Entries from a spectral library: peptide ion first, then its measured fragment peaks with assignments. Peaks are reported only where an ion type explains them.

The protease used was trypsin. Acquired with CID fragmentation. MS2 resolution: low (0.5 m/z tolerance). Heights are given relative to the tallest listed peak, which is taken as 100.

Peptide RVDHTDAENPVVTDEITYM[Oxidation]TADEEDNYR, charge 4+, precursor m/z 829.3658
338.26 (16) (y2)
452.25 (12) (y3)
519.90 (56) (b9++)
567.31 (18) (y4)
568.46 (35) (b10++)
609.27 (13) (b5)
617.99 (44) (b11++)
631.92 (42) (b17+++)
667.66 (100) (b12++)
717.81 (36) (b13++)
775.63 (18) (b14++)
840.31 (45) (b15++)
896.72 (41) (b16++)
924.45 (13) (b8)
940.49 (45) (y7)
941.43 (21) (y7 iso1)
947.34 (48) (b17++)
1011.55 (35) (y8)
1012.57 (24) (y8 iso1)
1028.71 (20) (b18++)
1041.03 (27) (y17++)
1102.22 (30) (b19++)
1112.65 (19) (y9)
1259.59 (16) (y10)
Posterior probability: 99%

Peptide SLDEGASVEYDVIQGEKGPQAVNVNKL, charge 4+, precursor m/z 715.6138
555.24 (9) (b6-H2O)
660.19 (7) (b7)
677.62 (100) (y13++)
689.79 (8) (b13++)
741.64 (60) (y14++)
759.28 (13) (b8)
798.31 (43) (y15++)
847.36 (9) (y16++ or b16++)
910.53 (45) (b26+++ or b17++)
1051.50 (21) (b10)
1166.61 (14) (b11)
1265.63 (16) (b12)
Posterior probability: 99%

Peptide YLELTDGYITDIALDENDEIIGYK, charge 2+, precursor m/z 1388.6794
480.26 (12) (y4)
593.32 (7) (y5)
717.49 (5) (b6-H2O)
722.47 (13) (y6)
735.45 (11) (b6)
774.52 (8) (b7-H2O)
937.49 (20) (b8-H2O)
938.60 (7) (b8-H2O iso1)
951.50 (17) (y8)
955.52 (14) (b8)
1050.58 (16) (b9-H2O)
1062.64 (5) (y9-H2O)
1063.54 (7) (y9-NH3)
1068.76 (13) (b9)
1069.64 (6) (b9 iso1)
1080.61 (42) (y9)
1081.66 (14) (y9 iso1)
1151.74 (9) (b10-H2O)
1169.77 (9) (b10)
1186.26 (5) (y21++)
1195.61 (75) (y10)
1196.59 (31) (y10 iso1)
1284.57 (15) (b11)
1285.52 (7) (b11 iso1)
1308.65 (69) (y11)
1309.75 (31) (y11 iso1)
1361.76 (18) (y12-H2O)
1450.70 (9) (b13-H2O)
1492.79 (28) (y13)
1493.92 (23) (y13 iso1)
1563.88 (5) (b14-H2O)
1581.96 (11) (b14)
1582.86 (6) (b14 iso1)
1607.80 (51) (y14)
1608.73 (21) (y14 iso1)
1708.86 (100) (y15)
1709.84 (54) (y15 iso1)
1821.97 (45) (y16)
1823.01 (31) (y16 iso1)
Posterior probability: 99%